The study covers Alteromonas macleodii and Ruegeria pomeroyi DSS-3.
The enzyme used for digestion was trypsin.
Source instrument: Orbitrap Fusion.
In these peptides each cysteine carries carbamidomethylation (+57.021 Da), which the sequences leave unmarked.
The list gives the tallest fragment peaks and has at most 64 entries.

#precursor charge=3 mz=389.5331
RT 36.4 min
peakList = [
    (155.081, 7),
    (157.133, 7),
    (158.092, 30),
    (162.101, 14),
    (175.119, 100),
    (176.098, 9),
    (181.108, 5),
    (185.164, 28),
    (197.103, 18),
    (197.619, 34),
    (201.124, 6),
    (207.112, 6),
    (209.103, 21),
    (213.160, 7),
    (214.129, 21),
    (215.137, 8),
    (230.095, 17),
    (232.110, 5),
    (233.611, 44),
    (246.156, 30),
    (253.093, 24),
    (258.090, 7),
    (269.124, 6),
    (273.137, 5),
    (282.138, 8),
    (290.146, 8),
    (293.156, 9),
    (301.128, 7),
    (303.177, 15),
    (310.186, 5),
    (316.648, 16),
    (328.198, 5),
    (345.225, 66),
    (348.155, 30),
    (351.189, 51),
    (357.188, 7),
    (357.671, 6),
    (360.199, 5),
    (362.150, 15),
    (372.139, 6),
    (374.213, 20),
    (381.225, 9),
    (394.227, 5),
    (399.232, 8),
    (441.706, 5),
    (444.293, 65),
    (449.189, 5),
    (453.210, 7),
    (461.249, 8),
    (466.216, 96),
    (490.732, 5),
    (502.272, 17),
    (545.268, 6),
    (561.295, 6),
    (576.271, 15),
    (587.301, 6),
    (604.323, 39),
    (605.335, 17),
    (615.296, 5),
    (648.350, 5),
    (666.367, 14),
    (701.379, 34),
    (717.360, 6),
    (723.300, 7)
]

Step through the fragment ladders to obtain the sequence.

The precursor m/z of 389.5331 at charge 3+ translates to a neutral mass of 1165.577 Da.

y-ion series, C-terminus onward, starting at 19.018 (water plus a proton):
y1 175.119: +156.101 = R
y3 345.225: +170.106 = perhaps A + V, or G + L/I (order unknown)
y4 444.293: +99.068 = V
y5 604.323: +160.030 = C(+57.02)
y6 701.379: +97.056 = P
From the final y ion to the full peptide (MH+): 465.21 = residues left unassigned

Take a proton (1.007) as the start and read the b series from the N-terminus:
b2 214.129: +213.122 = perhaps G + R, or N + V (order unknown)
b3 351.189: +137.060 = H
b4 466.216: +115.027 = D
b6 723.300: +257.084 = perhaps C(+57.02) + P, or E + Q (order unknown)

These singly charged ions give only part of the sequence: (213.122 Da)HDPCV(170.106 Da)R.

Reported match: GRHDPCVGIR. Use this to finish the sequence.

Gap 213.122 -> GR (213.123)
Gap 170.106 -> GI (170.106)
Its calculated mass is 1165.577 Da, and the precursor gives 1165.577.

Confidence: 99%
Fragment assignments:
158.092 y(1)-17
175.119 y(1)
176.098 b(3)^2+
197.103 b(2)-17
214.129 b(2)
230.095 int(PC-28)
233.611 b(4)^2+
253.093 int(HD)
258.090 int(PC)
282.138 b(5)^2+
328.198 y(3)-17
345.225 y(3)
351.189 b(3)
362.150 b(6)^2+
444.293 y(4)
449.189 b(4)-17
466.216 b(4)
587.301 y(5)-17
604.323 y(5)
701.379 y(6)
723.300 b(6)